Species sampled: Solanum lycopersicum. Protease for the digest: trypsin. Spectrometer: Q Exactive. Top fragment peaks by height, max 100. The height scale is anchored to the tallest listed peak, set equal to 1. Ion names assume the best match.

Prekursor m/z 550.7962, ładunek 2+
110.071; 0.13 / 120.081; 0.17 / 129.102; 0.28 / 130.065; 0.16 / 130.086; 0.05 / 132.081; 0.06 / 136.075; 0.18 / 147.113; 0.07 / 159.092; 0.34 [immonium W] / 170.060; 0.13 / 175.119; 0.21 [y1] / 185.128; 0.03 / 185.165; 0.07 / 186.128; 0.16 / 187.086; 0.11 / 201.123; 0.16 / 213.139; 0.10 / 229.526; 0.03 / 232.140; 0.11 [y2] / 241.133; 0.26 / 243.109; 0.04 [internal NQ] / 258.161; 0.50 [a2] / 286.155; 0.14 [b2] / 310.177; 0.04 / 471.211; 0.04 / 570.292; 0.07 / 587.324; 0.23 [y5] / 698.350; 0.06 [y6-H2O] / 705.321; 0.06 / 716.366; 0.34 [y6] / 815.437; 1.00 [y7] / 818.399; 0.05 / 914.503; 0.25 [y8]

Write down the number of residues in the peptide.
It has 9 residues.

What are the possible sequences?
WVVENQIGR [99%]

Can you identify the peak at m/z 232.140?
The peak at m/z 232.140 is assigned to y2, which represents the last 2 residues (GR), charge 1+.

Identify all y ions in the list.
y1, y2, y5, y6, y7 and y8.

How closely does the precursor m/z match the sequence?
Calculation gives m/z 550.7960, hence an error of +0.4 ppm.